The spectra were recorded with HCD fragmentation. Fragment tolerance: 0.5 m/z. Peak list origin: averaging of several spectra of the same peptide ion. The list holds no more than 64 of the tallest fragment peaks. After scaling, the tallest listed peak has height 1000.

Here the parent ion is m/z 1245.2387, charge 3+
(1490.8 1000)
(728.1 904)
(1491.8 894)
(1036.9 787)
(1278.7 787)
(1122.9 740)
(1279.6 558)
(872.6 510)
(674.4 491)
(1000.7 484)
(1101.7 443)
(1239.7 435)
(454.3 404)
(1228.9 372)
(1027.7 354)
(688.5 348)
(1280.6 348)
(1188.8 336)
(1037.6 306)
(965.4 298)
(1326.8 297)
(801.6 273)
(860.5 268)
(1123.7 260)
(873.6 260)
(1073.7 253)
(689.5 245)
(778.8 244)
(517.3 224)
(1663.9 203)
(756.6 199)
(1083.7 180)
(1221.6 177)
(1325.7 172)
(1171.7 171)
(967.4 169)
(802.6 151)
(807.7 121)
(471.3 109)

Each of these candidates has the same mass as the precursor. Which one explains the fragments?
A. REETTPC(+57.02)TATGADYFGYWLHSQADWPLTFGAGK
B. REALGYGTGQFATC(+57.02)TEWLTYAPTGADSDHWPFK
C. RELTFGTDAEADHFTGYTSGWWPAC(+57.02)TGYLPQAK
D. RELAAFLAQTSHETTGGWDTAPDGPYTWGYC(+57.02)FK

Answer: D
Match counts for b and y ions: 1 for A, 5 for B, 2 for C and 18 for D.

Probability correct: 99%
Fragment assignments: 454.3 (y3); 674.4 (y5); 860.5 (y6); 1221.6 (y9); 1278.7 (y10); 1490.8 (y12); 688.5 (b6); 801.6 (b7); 872.6 (b8); 1000.7 (b9); 1101.7 (b10); 1188.8 (b11); 1325.7 (b12); 728.1 (b13²⁺); 778.8 (b14²⁺); 1036.9 (b19²⁺); 1122.9 (b21²⁺); 1228.9 (b23²⁺); 1083.7 (b10-H2O); 1027.7 (b19-H2O²⁺); 1073.7 (a10); 1239.7 (precursor-H2O³⁺); 802.6 (b7 isotope); 873.6 (b8 isotope); 1279.6 (y10 isotope); 1491.8 (y12 isotope)